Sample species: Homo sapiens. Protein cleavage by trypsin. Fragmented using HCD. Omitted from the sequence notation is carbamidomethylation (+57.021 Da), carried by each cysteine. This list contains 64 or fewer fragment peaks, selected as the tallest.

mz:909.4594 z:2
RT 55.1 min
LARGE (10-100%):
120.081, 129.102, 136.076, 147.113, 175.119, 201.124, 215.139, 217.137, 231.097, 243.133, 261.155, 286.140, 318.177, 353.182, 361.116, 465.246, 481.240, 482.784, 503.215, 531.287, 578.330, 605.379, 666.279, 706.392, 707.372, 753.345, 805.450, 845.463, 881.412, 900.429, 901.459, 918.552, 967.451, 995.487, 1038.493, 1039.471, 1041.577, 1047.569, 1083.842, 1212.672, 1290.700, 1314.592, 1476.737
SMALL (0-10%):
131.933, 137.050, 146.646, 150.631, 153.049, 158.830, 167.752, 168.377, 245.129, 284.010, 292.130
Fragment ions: 147.113 (y1 +K), 261.155 (y2 +N), 318.177 (y3 +G), 465.246 (y4 +F), 578.330 (y5 +I), 706.392 (y6 +Q), 805.450 (y7 +V), 918.552 (y8 +I), 1047.569 (y9 +Q[Deamidated]), 1476.737 (y13), 243.133 (b2 +LE), 129.102 (y1-H2O), 753.345 (b7-H2O), 215.139 (a2), 286.140 (internal EVG), 120.081 (imm(F))
Interpretation: LEVGENEQ[Deamidated]IVQIFGNK
Conf.: 75%
Next best: LEVGEN[Deamidated]EQIVQIFGNK - 10%
The fragments leave the site open.
Source protein: AT-rich interactive domain-containing protein 4A (ARID4A, P29374) | Position in protein: 760-775 | Neutral mass: 1816.904 Da